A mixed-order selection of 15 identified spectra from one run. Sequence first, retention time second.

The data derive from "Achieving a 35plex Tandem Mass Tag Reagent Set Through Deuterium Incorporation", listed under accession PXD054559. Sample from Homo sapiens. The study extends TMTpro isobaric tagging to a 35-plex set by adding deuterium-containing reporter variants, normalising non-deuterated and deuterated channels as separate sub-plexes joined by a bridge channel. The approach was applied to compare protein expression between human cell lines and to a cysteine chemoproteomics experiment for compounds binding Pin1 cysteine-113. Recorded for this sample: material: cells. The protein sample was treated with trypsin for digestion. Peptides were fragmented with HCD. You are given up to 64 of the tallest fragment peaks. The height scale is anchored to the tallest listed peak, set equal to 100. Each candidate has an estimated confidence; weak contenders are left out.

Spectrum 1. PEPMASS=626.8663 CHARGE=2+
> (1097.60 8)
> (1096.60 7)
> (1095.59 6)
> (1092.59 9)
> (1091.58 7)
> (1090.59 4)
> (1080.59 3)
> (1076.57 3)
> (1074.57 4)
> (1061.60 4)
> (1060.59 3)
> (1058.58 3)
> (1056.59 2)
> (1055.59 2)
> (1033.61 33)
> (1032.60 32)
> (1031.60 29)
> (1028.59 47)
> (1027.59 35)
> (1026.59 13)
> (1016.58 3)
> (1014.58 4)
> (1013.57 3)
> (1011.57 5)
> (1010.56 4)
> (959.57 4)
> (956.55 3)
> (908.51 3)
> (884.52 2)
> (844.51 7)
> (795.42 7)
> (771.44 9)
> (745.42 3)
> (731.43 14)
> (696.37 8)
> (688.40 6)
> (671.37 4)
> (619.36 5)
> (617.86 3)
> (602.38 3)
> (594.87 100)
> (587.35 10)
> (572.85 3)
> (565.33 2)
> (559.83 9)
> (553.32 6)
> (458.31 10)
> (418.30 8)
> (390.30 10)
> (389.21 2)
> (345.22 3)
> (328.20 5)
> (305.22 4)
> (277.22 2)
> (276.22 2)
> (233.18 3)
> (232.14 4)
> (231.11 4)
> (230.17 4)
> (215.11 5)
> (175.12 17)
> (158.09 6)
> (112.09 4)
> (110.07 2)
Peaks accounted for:
175.12  y1 +R
232.14  y2 +G
345.22  y3 +L
458.31  y4 +I
587.35  y5 +E
688.40  y6 +T
418.30  b1 +(tmtpro)-L
565.33  b2 +M(ox)
795.42  b4 +TE
908.51  b5 +I
158.09  y1-NH3
215.11  y2-NH3
328.20  y3-NH3
671.37  y6-NH3
771.44  y7-CH4SO
602.38  b3-CH4SO
731.43  b4-CH4SO
844.51  b5-CH4SO
390.30  a1
594.87  precursor-CH4SO^2
617.86  precursor-H2O^2
112.09  immonium R-NH3
305.22  cleaved tag
Sequence: (tmtpro)-LM(ox)TEILGR
Probability: 99%
Other candidates: none found
Retention time: 70.4 min

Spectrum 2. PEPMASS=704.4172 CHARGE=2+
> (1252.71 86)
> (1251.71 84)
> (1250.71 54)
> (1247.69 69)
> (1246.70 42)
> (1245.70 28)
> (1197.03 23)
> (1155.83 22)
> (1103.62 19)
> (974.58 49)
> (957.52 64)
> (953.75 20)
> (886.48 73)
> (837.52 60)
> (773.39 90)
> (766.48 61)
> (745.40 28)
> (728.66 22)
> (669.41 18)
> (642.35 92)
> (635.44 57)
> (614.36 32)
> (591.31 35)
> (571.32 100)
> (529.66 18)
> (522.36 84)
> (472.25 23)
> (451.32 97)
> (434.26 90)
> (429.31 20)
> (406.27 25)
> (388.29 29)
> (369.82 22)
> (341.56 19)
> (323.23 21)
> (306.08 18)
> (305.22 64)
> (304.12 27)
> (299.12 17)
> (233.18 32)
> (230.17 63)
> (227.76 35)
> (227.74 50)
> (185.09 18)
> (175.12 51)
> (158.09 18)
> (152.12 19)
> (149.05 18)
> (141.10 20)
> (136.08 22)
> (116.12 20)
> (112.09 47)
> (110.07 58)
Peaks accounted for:
451.32  y1 +K(tmtpro)
522.36  y2 +A
635.44  y3 +L
766.48  y4 +M
837.52  y5 +A
974.58  y6 +H
434.26  b1 +(tmtpro)-E
571.32  b2 +H
642.35  b3 +A
773.39  b4 +M
886.48  b5 +L
957.52  b6 +A
406.27  a1
614.36  a3
745.40  a4
110.07  immonium H
305.22  cleaved tag
Sequence: (tmtpro)-EHAMLAK(tmtpro)
Probability: 99%
Other candidates: none found
Retention time: 18.6 min

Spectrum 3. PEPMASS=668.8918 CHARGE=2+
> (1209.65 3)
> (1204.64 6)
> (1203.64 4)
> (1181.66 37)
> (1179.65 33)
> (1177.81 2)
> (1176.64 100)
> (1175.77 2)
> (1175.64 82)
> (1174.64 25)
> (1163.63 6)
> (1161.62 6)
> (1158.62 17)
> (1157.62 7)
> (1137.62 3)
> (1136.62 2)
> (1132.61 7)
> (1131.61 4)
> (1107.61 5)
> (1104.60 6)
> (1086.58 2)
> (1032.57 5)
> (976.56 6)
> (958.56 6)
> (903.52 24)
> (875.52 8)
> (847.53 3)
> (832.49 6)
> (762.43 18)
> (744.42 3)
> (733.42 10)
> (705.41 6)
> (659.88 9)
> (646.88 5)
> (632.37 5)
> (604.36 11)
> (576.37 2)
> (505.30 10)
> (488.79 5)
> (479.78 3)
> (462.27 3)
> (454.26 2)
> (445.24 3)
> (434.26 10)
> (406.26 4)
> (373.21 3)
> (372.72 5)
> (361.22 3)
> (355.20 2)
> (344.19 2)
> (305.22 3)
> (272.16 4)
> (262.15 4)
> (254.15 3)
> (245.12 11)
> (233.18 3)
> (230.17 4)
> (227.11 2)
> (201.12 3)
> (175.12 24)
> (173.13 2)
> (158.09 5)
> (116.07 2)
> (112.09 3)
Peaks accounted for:
175.12  y1 +R
262.15  y2 +S
361.22  y3 +V
462.27  y4 +T
632.37  y6 +GI
733.42  y7 +T
832.49  y8 +V
903.52  y9 +A
434.26  b1 +(tmtpro)-E
505.30  b2 +A
604.36  b3 +V
705.41  b4 +T
762.43  b5 +G
875.52  b6 +I
976.56  b7 +T
158.09  y1-NH3
245.12  y2-NH3
344.19  y3-NH3
445.24  y4-NH3
744.42  b5-H2O
958.56  b7-H2O
406.26  a1
576.37  a3
659.88  precursor-H2O^2
254.15  AVT-H2O internal
272.16  AVT internal
112.09  immonium R-NH3
305.22  cleaved tag
Sequence: (tmtpro)-EAVTGITVSR
Probability: 99%
Other candidates: none found
Retention time: 27.8 min

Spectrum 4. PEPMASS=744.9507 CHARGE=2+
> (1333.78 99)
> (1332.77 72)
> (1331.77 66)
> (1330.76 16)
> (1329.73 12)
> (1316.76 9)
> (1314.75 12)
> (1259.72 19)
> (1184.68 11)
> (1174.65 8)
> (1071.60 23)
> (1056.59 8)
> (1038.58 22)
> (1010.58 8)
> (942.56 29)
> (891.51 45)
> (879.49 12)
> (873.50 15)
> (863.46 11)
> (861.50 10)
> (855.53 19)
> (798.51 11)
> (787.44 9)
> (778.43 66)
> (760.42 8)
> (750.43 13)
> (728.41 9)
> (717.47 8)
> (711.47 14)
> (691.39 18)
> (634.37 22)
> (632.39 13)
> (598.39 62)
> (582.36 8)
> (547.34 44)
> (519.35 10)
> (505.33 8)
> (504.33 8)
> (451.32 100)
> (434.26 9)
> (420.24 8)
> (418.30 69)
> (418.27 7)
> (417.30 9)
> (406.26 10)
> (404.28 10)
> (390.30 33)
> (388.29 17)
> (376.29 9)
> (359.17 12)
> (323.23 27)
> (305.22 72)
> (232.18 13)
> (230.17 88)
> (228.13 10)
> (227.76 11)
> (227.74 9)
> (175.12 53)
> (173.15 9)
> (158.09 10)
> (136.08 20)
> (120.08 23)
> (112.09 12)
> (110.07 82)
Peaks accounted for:
451.32  y1 +K(tmtpro)
598.39  y2 +F
711.47  y3 +I
798.51  y4 +S
855.53  y5 +G
942.56  y6 +S
1071.60  y7 +E
418.30  b1 +(tmtpro)-L
547.34  b2 +E
634.37  b3 +S
691.39  b4 +G
778.43  b5 +S
891.51  b6 +I
1038.58  b7 +F
760.42  b5-H2O
873.50  b6-H2O
390.30  a1
519.35  a2
750.43  a5
1010.58  a7
120.08  immonium F
305.22  cleaved tag
Sequence: (tmtpro)-LESGSIFK(tmtpro)
Probability: 99%
Other candidates: none found
Retention time: 55.0 min

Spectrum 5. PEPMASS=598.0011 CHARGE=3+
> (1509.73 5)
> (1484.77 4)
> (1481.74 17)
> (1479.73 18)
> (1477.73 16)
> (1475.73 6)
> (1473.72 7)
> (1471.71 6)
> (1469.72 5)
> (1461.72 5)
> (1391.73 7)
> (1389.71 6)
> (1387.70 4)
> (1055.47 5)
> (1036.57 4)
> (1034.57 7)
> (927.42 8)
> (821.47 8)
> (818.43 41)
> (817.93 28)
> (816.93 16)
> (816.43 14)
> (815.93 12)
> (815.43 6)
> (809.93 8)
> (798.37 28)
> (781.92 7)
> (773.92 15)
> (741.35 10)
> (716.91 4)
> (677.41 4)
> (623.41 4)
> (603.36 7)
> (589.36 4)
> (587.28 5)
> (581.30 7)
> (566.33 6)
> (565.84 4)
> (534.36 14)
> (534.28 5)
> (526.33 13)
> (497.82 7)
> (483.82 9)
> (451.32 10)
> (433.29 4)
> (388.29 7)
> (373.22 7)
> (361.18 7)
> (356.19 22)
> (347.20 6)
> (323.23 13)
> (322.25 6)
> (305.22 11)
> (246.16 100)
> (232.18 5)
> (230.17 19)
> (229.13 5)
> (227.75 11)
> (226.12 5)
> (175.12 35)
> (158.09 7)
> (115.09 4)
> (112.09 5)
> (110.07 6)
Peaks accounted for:
175.12  y1 +R
246.16  y2 +A
361.18  y3 +D
587.28  y5 +PE
741.35  y7 +PG
798.37  y8 +G
927.42  y9 +E
1055.47  y10 +Q
433.29  b2^2 +(tmtpro)-K(tmtpro)Q
497.82  b3^2 +E
526.33  b4^2 +G
603.36  b6^2 +PG
773.92  b9^2 +PED
158.09  y1-NH3
229.13  y2-NH3
565.84  b5-H2O^2
112.09  immonium R-NH3
305.22  cleaved tag
Sequence: (tmtpro)-K(tmtpro)QEGPGPEDAR
Probability: 99%
Other candidates: none found
Retention time: 11.9 min

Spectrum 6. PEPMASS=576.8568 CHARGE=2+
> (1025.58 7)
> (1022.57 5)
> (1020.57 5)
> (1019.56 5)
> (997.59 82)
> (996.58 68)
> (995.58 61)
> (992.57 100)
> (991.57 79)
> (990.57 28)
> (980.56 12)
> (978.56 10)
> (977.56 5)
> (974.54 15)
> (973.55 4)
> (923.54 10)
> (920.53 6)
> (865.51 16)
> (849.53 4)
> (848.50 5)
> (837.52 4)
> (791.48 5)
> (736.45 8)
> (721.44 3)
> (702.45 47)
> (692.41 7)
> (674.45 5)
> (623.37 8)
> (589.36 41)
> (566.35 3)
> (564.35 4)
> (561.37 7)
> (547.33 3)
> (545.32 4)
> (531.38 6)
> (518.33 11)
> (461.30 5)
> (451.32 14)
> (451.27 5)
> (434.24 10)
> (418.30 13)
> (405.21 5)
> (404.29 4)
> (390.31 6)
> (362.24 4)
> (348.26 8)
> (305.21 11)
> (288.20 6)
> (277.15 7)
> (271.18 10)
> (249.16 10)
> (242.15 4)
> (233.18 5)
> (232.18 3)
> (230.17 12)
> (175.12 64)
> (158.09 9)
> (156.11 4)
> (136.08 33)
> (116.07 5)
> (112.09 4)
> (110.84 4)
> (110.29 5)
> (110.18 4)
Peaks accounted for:
175.12  y1 +R
288.20  y2 +I
451.27  y3 +Y
564.35  y4 +I
692.41  y6 +GA
791.48  y7 +V
362.24  b1 +(tmtpro)-G
461.30  b2 +V
518.33  b3 +G
589.36  b4 +A
702.45  b5 +I
865.51  b6 +Y
158.09  y1-NH3
271.18  y2-NH3
434.24  y3-NH3
547.33  y4-NH3
561.37  a4
674.45  a5
837.52  a6
242.15  GAI internal
405.21  GAIY internal
112.09  immonium R-NH3
136.08  immonium Y
305.21  cleaved tag
Sequence: (tmtpro)-GVGAIYIR
Probability: 99%
Other candidates: none found
Retention time: 38.5 min

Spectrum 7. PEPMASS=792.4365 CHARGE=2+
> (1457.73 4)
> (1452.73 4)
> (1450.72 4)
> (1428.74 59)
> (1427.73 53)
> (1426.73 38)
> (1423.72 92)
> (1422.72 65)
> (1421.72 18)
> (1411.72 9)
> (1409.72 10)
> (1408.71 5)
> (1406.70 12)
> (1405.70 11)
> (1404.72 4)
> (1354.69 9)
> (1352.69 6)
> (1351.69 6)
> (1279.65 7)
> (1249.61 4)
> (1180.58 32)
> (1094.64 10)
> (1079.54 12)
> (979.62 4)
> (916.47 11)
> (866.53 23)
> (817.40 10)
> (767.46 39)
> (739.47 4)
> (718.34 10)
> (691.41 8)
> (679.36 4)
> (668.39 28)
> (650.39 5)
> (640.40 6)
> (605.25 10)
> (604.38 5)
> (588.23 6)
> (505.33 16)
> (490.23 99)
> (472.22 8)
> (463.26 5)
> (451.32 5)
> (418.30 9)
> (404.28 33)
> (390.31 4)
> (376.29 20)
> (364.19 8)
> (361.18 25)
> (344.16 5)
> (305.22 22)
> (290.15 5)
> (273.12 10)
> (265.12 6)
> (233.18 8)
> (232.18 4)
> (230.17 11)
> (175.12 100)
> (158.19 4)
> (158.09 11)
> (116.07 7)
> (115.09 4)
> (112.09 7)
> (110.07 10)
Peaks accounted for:
175.12  y1 +R
290.15  y2 +D
361.18  y3 +A
490.23  y4 +E
605.25  y5 +D
718.34  y6 +L
817.40  y7 +V
916.47  y8 +V
1079.54  y9 +Y
1180.58  y10 +T
404.28  b1 +(tmtpro)-V
505.33  b2 +T
668.39  b3 +Y
767.46  b4 +V
866.53  b5 +V
979.62  b6 +L
1094.64  b7 +D
158.09  y1-NH3
273.12  y2-NH3
344.16  y3-NH3
472.22  y4-H2O
588.23  y5-NH3
650.39  b3-H2O
376.29  a1
640.40  a3
739.47  a4
265.12  TY internal
364.19  TYV internal
463.26  TYVV internal
112.09  immonium R-NH3
305.22  cleaved tag
Sequence: (tmtpro)-VTYVVLDEADR
Probability: 99%
Other candidates: none found
Retention time: 54.0 min

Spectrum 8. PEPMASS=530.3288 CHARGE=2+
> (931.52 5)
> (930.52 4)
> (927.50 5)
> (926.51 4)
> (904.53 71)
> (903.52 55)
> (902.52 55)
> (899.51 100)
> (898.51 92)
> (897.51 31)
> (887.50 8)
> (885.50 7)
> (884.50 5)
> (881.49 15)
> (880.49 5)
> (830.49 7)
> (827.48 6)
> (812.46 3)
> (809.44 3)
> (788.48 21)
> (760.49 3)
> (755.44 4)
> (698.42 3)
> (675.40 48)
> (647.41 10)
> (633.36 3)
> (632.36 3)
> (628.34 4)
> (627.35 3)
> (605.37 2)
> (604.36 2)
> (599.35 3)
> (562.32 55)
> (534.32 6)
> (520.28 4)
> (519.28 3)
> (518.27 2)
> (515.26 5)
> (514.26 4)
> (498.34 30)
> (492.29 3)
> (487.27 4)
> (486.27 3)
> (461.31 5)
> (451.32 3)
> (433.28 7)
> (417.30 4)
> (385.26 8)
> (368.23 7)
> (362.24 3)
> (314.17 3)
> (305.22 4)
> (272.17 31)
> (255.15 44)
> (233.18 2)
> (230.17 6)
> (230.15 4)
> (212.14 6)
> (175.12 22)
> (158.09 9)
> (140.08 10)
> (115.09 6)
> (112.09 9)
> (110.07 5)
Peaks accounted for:
175.12  y1 +R
272.17  y2 +P
385.26  y3 +L
498.34  y4 +I
698.42  y6 +AE
362.24  b1 +(tmtpro)-G
433.28  b2 +A
562.32  b3 +E
675.40  b4 +I
788.48  b5 +L
158.09  y1-NH3
255.15  y2-NH3
368.23  y3-NH3
534.32  a3
647.41  a4
760.49  a5
314.17  AEI internal
112.09  immonium R-NH3
305.22  cleaved tag
Sequence: (tmtpro)-GAEILPR
Probability: 99%
Other candidates: none found
Retention time: 26.4 min

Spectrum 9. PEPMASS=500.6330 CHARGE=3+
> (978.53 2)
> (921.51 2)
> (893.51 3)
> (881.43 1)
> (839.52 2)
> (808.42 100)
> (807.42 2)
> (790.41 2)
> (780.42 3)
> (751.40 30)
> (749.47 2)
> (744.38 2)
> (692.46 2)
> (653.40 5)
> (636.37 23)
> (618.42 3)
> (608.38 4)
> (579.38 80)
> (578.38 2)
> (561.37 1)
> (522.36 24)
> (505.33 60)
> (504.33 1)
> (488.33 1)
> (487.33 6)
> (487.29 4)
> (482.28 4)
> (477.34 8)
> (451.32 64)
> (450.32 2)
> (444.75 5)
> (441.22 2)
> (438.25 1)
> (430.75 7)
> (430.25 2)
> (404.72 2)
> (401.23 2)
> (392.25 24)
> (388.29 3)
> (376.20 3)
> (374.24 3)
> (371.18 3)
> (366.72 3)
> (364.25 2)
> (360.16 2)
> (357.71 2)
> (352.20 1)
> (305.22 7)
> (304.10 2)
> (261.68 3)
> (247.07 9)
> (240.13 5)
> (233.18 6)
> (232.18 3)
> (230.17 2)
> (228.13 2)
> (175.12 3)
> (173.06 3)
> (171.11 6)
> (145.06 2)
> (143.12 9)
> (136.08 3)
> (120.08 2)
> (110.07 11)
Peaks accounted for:
451.32  y1 +K(tmtpro)
522.36  y2 +A
261.68  y2^2
579.38  y3 +G
692.46  y4 +L
392.25  b1 +(tmtpro)-S
505.33  b2 +L
636.37  b3 +M
751.40  b4 +D
808.42  b5 +G
921.51  b6 +L
978.53  b7 +G
561.37  y3-H2O
790.41  b5-H2O
364.25  a1
477.34  a2
608.38  a3
780.42  a5
893.51  a6
143.12  GL-CO internal
145.06  DG-CO internal
171.11  GL internal
173.06  DG internal
228.13  GLG internal
247.07  MD internal
304.10  MDG internal
360.16  LMD internal
305.22  cleaved tag
Sequence: (tmtpro)-SLMDGLGAK(tmtpro)
Probability: 99%
Other candidates: none found
Retention time: 53.3 min

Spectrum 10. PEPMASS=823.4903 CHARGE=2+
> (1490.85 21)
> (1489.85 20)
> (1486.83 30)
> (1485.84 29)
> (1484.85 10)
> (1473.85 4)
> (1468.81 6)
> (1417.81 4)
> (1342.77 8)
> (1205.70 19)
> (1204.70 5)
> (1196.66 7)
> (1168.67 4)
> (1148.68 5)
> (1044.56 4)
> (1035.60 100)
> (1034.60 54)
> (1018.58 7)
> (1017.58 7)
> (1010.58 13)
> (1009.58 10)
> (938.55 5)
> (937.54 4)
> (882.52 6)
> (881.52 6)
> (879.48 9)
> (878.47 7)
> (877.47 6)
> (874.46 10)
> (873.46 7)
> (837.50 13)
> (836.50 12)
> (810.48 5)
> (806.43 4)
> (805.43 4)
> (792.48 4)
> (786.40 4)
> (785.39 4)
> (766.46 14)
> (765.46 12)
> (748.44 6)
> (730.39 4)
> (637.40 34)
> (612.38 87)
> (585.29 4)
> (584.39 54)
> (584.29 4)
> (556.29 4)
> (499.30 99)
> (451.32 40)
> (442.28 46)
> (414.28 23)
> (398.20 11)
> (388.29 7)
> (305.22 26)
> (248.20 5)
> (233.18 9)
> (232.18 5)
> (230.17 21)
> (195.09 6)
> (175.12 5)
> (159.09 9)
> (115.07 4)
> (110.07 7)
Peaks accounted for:
451.32  y1 +K(tmtpro)
637.40  y2 +W
765.46  y3 +Q
836.50  y4 +A
937.54  y5 +T
1034.60  y6 +P
1204.70  y8 +GI
442.28  b1 +(tmtpro)-H
499.30  b2 +G
612.38  b3 +I
810.48  b5 +PT
881.52  b6 +A
1009.58  b7 +Q
748.44  y3-NH3
792.48  b5-H2O
414.28  a1
584.39  a3
398.20  PTAQ internal
584.29  PTAQW internal
110.07  immonium H
159.09  immonium W
305.22  cleaved tag
837.50  y4 M+1
882.52  b6 M+1
Sequence: (tmtpro)-HGIPTAQWK(tmtpro)
Probability: 99%
Other candidates: none found
Retention time: 34.7 min

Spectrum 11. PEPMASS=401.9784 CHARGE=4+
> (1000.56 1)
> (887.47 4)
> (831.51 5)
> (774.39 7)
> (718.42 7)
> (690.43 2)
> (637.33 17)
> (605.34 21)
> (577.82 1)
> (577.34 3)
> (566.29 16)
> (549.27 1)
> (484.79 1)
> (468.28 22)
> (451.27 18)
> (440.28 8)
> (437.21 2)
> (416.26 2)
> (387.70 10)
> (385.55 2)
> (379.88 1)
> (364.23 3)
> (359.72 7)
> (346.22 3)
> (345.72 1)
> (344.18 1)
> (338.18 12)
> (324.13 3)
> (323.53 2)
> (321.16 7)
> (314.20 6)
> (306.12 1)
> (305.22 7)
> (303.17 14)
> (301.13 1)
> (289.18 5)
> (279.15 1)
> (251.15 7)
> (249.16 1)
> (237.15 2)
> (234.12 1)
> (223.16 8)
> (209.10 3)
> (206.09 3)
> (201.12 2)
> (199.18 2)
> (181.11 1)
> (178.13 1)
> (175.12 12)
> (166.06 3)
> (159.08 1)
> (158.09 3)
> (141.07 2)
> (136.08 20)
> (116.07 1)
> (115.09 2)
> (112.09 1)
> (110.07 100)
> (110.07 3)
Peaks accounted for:
175.12  y1 +R
338.18  y2 +Y
451.27  y3 +I
566.29  y4 +D
637.33  y5 +A
774.39  y6 +H
387.70  y6^2
887.47  y7 +I
1000.56  y8 +I
379.88  y9^3 +H
468.28  b1 +(tmtpro)-Y
605.34  b2 +H
303.17  b2^2
718.42  b3 +I
359.72  b3^2
831.51  b4 +I
416.26  b4^2
484.79  b5^2 +H
323.53  b5^3
577.82  b7^2 +AD
385.55  b7^3
158.09  y1-NH3
321.16  y2-NH3
549.27  y4-NH3
440.28  a1
577.34  a2
690.43  a3
181.11  HA-CO internal
209.10  HA internal
223.16  HI-CO internal
251.15  HI internal
324.13  HAD internal
364.23  HII internal
437.21  IHAD internal
110.07  immonium H
112.09  immonium R-NH3
136.08  immonium Y
305.22  cleaved tag
Sequence: (tmtpro)-YHIIHADIYR
Probability: 99%
Other candidates: none found
Retention time: 29.7 min

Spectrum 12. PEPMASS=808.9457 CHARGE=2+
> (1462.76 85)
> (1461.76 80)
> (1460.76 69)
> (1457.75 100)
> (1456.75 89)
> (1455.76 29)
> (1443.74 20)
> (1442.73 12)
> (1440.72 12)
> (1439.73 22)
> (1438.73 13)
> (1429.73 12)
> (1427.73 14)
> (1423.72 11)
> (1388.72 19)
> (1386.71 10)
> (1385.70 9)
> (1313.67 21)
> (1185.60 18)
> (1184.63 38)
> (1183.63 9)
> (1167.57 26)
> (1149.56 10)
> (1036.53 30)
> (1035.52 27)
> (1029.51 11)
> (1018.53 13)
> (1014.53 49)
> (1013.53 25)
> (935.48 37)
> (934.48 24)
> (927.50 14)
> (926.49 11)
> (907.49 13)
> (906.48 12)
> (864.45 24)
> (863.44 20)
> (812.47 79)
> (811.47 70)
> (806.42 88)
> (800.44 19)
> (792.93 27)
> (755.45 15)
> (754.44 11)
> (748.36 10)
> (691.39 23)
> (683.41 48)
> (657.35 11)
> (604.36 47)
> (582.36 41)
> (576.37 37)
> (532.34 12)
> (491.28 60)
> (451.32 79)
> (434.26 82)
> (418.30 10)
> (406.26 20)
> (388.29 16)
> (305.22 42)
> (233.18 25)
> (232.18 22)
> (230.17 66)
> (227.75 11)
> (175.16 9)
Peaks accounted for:
451.32  y1 +K(tmtpro)
582.36  y2 +M
683.41  y3 +T
754.44  y4 +A
811.47  y5 +G
926.49  y6 +D
1013.53  y7 +S
1183.63  y9 +GI
434.26  b1 +(tmtpro)-E
491.28  b2 +G
604.36  b3 +I
691.39  b4 +S
806.42  b5 +D
863.44  b6 +G
934.48  b7 +A
1035.52  b8 +T
406.26  a1
576.37  a3
906.48  a7
305.22  cleaved tag
907.49  a7 M+1
1036.53  b8 M+1
Sequence: (tmtpro)-EGISDGATMK(tmtpro)
Probability: 99%
Other candidates: none found
Retention time: 28.1 min

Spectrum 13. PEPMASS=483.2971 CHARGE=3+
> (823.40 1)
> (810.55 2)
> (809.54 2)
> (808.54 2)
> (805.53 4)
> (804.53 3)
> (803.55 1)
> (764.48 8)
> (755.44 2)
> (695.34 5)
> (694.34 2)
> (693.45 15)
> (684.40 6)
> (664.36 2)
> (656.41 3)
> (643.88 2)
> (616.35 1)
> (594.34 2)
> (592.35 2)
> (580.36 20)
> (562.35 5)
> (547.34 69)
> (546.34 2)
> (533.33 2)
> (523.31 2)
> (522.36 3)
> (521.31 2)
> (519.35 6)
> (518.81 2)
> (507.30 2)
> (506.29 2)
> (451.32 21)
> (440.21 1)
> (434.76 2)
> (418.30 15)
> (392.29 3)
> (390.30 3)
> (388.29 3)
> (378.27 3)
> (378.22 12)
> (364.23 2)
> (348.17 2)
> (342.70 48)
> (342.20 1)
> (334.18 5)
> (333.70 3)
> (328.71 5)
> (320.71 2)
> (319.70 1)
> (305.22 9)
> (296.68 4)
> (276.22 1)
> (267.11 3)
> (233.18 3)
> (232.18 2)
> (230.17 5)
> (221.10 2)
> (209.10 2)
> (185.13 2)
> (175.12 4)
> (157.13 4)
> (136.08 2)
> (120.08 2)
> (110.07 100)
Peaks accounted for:
451.32  y1 +K(tmtpro)
580.36  y2 +E
693.45  y3 +L
764.48  y4 +A
418.30  b1 +(tmtpro)-L
547.34  b2 +E
684.40  b3 +H
342.70  b3^2
755.44  b4 +A
378.22  b4^2
434.76  b5^2 +L
562.35  y2-H2O
333.70  b3-H2O^2
390.30  a1
519.35  a2
656.41  a3
157.13  AL-CO internal
185.13  AL internal
209.10  HA internal
267.11  EH internal
110.07  immonium H
305.22  cleaved tag
Sequence: (tmtpro)-LEHALEK(tmtpro)
Probability: 99%
Other candidates: none found
Retention time: 32.6 min

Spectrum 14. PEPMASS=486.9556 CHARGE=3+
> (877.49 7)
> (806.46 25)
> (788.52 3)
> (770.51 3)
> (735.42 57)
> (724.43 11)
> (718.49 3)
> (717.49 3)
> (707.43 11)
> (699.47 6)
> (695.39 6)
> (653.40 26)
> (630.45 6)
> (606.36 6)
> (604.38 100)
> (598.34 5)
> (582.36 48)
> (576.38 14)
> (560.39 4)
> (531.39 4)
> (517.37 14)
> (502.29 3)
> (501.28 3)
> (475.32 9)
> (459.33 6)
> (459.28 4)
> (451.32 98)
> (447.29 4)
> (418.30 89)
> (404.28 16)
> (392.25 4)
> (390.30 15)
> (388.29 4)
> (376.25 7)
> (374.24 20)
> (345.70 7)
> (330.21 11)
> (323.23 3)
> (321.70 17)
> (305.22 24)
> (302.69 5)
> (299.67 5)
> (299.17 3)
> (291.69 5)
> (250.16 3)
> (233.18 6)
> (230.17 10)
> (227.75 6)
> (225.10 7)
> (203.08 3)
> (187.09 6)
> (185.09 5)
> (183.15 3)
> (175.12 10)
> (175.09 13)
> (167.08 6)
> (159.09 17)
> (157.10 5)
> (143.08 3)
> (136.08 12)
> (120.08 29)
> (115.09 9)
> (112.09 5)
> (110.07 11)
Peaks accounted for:
451.32  y1 +K(tmtpro)
582.36  y2 +M
291.69  y2^2
653.40  y3 +A
724.43  y4 +A
418.30  b1 +(tmtpro)-L
604.38  b2 +W
735.42  b3 +M
806.46  b4 +A
877.49  b5 +A
390.30  a1
576.38  a2
707.43  a3
115.09  AA-CO internal
143.08  AA internal
175.09  MA-CO internal
203.08  MA internal
159.09  immonium W
305.22  cleaved tag
Sequence: (tmtpro)-LWMAAMK(tmtpro)
Probability: 99%
Other candidates: none found
Retention time: 73.9 min

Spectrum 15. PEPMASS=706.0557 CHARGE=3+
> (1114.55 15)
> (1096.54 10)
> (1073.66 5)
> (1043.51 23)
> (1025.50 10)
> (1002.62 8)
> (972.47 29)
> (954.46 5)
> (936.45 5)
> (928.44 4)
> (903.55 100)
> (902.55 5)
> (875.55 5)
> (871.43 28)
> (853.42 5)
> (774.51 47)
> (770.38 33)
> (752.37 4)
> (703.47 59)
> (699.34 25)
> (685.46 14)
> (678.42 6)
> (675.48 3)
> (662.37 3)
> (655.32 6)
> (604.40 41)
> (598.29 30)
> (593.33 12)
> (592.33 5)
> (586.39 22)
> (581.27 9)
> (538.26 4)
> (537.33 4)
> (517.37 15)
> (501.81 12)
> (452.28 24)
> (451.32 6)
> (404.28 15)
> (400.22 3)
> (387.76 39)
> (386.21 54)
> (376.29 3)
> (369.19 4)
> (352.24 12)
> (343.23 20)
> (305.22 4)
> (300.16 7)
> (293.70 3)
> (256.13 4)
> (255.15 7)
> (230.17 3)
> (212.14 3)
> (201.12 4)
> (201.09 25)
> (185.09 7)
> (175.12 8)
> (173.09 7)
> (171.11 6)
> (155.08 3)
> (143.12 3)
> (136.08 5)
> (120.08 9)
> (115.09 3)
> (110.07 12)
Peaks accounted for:
175.12  y1 +R
386.21  y4 +GGP
598.29  y6 +PD
699.34  y7 +T
770.38  y8 +A
871.43  y9 +T
972.47  y10 +T
1043.51  y11 +A
1114.55  y12 +A
404.28  b1 +(tmtpro)-V
517.37  b2 +L
604.40  b3 +S
703.47  b4 +V
774.51  b5 +A
903.55  b6 +E
1002.62  b7 +V
1073.66  b8 +A
255.15  y2-NH3
369.19  y4-NH3
581.27  y6-NH3
752.37  y8-H2O
853.42  y9-H2O
954.46  y10-H2O
1025.50  y11-H2O
1096.54  y12-H2O
586.39  b3-H2O
685.46  b4-H2O
376.29  a1
675.48  a4
875.55  a6
143.12  VA-CO internal
155.08  GP internal
171.11  VA internal
173.09  AT internal
201.09  AE internal
201.12  LS internal
300.16  VAE internal
305.22  cleaved tag
Sequence: (tmtpro)-VLSVAEVAATTATPDGGPR
Probability: 99%
Other candidates: none found
Retention time: 70.0 min